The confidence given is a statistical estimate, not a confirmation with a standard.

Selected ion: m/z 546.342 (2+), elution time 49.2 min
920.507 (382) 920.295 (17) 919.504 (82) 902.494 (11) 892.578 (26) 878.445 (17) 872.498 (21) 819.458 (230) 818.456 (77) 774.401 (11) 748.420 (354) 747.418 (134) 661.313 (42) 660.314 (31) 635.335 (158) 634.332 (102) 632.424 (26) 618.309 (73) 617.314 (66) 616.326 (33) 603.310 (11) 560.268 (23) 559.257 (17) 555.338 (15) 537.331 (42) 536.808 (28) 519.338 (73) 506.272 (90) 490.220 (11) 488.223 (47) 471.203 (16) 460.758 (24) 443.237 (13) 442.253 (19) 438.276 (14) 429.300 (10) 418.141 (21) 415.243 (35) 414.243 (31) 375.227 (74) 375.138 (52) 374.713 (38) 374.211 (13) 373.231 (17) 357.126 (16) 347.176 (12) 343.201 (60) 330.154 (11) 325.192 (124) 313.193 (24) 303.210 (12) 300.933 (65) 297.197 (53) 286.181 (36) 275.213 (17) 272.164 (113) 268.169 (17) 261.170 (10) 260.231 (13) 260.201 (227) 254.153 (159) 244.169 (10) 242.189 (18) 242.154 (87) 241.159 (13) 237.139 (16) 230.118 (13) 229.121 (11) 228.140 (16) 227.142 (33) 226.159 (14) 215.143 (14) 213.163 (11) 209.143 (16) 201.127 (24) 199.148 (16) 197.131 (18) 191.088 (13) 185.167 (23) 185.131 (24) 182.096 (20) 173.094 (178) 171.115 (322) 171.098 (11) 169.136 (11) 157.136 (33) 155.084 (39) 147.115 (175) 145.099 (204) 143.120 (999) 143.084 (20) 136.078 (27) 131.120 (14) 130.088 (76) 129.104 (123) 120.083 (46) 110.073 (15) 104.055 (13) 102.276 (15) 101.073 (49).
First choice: QAFLLPFKK [90%]
Molecular formula: C55H86N12O11 | Calculated mass: 1090.6539 Da | Explained intensity: 12% | Bonds covered: 6 of 8 | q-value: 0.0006 | Source protein: DNA-directed RNA polymerase subunit beta' (rpoC, P77839) | Position in protein: 609-617 | Taxon: Brochothrix thermosphacta | Neutral mass: 1090.669 Da | Order not shown by the fragments: Q1-A2, P6-F7
Labelled peaks: y_1 (147.12); y_2 (275.21); y_4 (519.34); y_5 (632.42); y_7 (892.58); b_3 (347.18); y_1-H2O (129.10); y_1-NH3 (130.09); y_7-NH3^2 (438.28); b_2-H2O (182.10); b_3-NH3 (330.15); b_4-H2O (442.25); b_4-NH3 (443.24); b_5-H2O (555.34); a_1 (101.07); parent-H2O^2 (537.33); F immonium (120.08)

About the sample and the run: Conditions of this sample: material: bacterial cells; medium: meat simulation medium; time: exponential growth phase. The enzyme used for digestion was trypsin. Mass spectrometer Q Exactive HF-X, fragmentation HCD.